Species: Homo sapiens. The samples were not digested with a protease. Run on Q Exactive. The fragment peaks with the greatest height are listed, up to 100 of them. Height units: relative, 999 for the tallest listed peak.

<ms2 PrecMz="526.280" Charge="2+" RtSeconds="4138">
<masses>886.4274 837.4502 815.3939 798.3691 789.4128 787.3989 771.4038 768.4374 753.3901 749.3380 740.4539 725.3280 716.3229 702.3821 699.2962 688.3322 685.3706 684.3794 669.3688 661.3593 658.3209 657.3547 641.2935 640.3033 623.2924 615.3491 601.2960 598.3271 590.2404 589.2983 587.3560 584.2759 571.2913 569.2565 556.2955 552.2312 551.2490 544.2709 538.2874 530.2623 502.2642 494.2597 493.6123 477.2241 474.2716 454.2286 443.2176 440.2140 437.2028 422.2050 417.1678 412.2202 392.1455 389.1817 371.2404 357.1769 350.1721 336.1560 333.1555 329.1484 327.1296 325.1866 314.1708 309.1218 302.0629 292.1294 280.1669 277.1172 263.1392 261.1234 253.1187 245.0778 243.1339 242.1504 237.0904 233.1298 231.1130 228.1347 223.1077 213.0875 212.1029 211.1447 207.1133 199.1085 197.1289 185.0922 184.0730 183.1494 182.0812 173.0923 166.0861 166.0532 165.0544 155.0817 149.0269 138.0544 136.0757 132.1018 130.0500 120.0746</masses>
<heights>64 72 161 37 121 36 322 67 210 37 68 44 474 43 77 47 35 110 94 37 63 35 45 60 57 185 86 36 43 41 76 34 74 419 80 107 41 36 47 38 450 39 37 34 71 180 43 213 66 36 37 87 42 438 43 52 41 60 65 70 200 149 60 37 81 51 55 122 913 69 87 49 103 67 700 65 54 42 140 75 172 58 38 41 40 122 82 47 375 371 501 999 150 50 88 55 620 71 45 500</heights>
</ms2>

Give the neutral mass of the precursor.
1050.545 Da, found by subtracting 1.00728 from the m/z and multiplying the difference by 2.

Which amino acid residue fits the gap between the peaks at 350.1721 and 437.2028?
Observed 87.0307, residue mass 87.0320, matched to serine (S).

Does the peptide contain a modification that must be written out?
No, there is none to report.

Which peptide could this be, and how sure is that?
LPYQISSPF
Probability: 99%
Other possibilities: n/a

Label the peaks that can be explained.
136.0757: immonium Y, 166.0861: y1+, 183.1494: a2+, 211.1447: b2+, 263.1392: y2+, 350.1721: y3+, 389.1817: internal PYQ, 437.2028: y4+, 474.2716: a4+, 502.2642: b4+, 587.3560: a5+, 589.2983: internal PYQIS, 598.3271: b5-NH3+, 615.3491: b5+, 702.3821: b6+, 771.4038: b7-H2O+, 789.4128: b7+
Probably mixed in: DPNLEFVAM[+15.9949] (2+, m/z 526.25): 166.0532: y1+, 213.0875: b2+, 237.0904: y2+, 327.1296: b3+, 336.1560: y3+, 440.2140: b4+, 569.2565: b5+, 716.3229: b6+, 815.3939: b7+, 886.4274: b8+